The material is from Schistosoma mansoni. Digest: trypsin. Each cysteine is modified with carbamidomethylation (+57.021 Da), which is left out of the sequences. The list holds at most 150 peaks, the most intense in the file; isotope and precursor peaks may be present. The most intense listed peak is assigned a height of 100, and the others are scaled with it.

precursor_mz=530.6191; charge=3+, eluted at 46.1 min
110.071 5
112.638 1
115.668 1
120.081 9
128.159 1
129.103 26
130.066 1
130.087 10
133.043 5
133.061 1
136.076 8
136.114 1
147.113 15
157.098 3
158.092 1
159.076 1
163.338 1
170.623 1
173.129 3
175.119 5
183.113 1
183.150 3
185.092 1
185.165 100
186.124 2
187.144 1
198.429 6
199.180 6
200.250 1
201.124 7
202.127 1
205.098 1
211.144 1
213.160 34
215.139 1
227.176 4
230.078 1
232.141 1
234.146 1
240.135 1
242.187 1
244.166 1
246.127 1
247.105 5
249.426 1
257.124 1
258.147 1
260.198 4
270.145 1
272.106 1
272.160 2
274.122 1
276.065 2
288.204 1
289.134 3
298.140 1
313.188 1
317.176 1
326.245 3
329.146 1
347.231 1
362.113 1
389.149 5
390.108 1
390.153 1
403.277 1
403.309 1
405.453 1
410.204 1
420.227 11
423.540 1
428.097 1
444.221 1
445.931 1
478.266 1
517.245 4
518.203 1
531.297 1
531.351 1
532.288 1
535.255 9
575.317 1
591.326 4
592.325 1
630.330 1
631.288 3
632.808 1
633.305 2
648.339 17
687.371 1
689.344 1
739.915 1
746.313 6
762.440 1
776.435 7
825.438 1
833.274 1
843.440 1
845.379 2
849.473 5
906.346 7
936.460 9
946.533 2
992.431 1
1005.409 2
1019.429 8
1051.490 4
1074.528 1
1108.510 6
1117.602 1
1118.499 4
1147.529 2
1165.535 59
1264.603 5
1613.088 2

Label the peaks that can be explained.
y1 147.113; y2 260.198; y3 420.227; y4 535.255; y5 648.339; y6 776.435; y7 936.460; y8 1051.490; y9 1108.510; y10 1165.535; y11 1264.603; y11^2 632.808; y12^2 689.344; b2 213.160; b3 326.245; y1-H2O 129.103; y1-NH3 130.087; y2-H2O 242.187; y4-H2O 517.245; y5-H2O 630.330; y10-H2O 1147.529; a2 185.165; int VG 157.098; int IL-CO 199.180; int IL 227.176; int GGD 230.078; int CL-CO 246.127; int CL 274.122; int DC 276.065; int CK 289.134; int VGGD 329.146; int LDC 389.149; int GGDC 390.108; Imm-C(cam) 133.043; int LDC 13C 390.153

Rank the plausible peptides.
VILVGGDCKLDCLK (confidence 99%)